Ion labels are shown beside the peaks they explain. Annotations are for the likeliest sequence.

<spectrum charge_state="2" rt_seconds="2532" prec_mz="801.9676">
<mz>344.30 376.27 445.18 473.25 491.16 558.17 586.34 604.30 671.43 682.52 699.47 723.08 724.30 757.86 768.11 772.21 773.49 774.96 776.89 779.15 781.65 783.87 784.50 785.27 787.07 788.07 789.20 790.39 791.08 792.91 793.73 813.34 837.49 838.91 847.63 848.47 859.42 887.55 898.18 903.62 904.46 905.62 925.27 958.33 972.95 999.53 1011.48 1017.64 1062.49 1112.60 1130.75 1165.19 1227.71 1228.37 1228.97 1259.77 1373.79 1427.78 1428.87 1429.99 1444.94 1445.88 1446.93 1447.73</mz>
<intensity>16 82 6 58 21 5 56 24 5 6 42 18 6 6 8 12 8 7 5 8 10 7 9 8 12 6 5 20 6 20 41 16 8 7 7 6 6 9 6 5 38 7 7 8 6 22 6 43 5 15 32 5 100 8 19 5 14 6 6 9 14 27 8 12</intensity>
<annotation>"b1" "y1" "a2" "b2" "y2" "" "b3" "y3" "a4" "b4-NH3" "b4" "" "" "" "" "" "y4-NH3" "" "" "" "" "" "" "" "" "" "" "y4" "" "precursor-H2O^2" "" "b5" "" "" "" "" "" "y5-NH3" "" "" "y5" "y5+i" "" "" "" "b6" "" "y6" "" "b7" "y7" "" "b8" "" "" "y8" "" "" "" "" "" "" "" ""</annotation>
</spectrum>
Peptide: [TMT6plex]-NEIINWLDK[TMT6plex]
P(correct): 0.99
Chemical formula: C68[13C]8H121N15[15N]2O20; Precursor error: +1.5 ppm; Explained intensity: 63%; Bonds covered: 8 of 8; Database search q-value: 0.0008; Organism: Homo sapiens; Cleavage: one end was not made by the enzyme; Order not shown by the fragments: none

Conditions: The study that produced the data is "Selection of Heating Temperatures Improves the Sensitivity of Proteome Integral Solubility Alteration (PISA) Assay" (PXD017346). The biological source of the sample is Homo sapiens. The study evaluates how the choice of heating temperatures affects the sensitivity of the proteome integral solubility alteration (PISA) thermal shift assay. Human cell line lysate was treated with a ligand (here 10 mM NAD) or control, heated at selected temperatures (52 and 54 °C), and the soluble fractions were compared by TMT-based quantitative proteomics. Recorded for this sample: material: cell line lysate. The peptides result from digestion with trypsin. Which instrument and fragmentation? Orbitrap Fusion and CID. Fragment masses are of low resolution, good to about 0.5 m/z.